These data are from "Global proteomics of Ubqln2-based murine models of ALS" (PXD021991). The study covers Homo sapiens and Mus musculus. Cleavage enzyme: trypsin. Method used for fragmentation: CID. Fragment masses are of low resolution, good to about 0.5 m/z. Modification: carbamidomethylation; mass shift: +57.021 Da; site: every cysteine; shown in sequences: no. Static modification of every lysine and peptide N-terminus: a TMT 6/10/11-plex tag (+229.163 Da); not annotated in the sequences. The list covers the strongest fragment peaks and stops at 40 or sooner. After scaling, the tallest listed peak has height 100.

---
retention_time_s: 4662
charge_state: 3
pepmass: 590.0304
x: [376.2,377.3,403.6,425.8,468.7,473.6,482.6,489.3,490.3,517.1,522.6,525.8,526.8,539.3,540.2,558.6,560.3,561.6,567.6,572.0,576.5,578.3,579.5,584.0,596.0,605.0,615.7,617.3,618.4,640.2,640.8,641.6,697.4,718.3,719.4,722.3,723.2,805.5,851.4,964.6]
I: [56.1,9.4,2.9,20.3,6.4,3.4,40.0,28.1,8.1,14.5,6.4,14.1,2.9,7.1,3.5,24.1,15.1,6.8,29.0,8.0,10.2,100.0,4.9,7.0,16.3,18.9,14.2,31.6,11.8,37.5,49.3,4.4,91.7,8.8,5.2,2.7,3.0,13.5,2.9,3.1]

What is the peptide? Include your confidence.
* LHEIQISTGAIK (99%)

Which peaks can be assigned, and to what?
376.2 y1+, 377.3 y1+ iso1, 425.8 b5++, 482.6 b6++, 489.3 y2+, 490.3 y2+ iso1, 525.8 b7++, 560.3 y3+, 576.5 b8++, 584.0 precursor-H2O+++, 596.0 b9-H2O++, 605.0 b9++, 617.3 y4+, 618.4 y4+ iso1, 640.8 b10++, 718.3 y5+, 719.4 y5+ iso1, 722.3 b4+, 805.5 y6+

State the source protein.
BMP/retinoic acid-inducible neural-specific protein 1 (BRINP1, O60477, Homo sapiens), residues 182 to 193; number of other genes with the same peptide: 1.

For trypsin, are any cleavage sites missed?
No missed sites.